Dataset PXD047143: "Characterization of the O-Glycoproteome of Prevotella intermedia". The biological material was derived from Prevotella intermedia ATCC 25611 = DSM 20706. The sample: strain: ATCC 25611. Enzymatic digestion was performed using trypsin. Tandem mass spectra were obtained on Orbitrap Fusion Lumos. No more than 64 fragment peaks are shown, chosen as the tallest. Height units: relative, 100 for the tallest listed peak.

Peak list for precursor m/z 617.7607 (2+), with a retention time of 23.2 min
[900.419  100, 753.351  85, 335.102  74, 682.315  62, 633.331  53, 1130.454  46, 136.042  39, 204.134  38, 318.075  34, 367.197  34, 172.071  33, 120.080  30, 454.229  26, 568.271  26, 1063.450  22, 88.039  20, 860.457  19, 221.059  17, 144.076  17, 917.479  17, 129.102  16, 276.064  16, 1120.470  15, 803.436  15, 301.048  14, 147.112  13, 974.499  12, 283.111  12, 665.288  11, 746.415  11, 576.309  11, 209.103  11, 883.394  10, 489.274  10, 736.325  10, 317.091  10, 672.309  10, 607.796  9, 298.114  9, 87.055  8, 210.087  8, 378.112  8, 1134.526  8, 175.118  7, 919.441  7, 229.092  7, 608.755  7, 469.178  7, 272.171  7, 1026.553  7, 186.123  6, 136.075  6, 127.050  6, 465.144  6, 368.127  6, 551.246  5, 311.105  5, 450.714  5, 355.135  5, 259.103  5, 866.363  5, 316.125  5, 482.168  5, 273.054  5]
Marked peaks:
y1 +K 147.112
y2 +G 204.134
y3 +Y 367.197
y4 +S 454.229
y5 +N 568.271
y6 +N 682.315
y7 +A 753.351
y8 +F 900.419
y8^2+ 450.714
y9 +M[+31.9898] 1063.450
y10 +G 1120.470
b2 +NG 172.071
b3 +M[+31.9898] 335.102
b4 +F 482.168
y1-18 129.102
y2-18 186.123
y5-17 551.246
y6-17 665.288
y7-17 736.325
y8-17 883.394
b3-18 317.091
b3-17 318.075
b4-17 465.144
a1 87.055
a2 144.076
precursor-18^2+ 608.755
internal GM[+31.9898] 221.059
internal NN 229.092
internal M[+31.9898]F-28 283.111
internal NNS-18 298.114
internal M[+31.9898]F 311.105
internal NNS 316.125
internal GM[+31.9898]F 368.127
imm. F 120.080
imm. Y 136.075
Top candidate: NGM[+31.9898]FANNSYGK, 0.90
Modifications: dioxidation on M3
Formula: C51H75N15O19S
Error: -1.3 ppm
Share of listed intensity explained: 66%
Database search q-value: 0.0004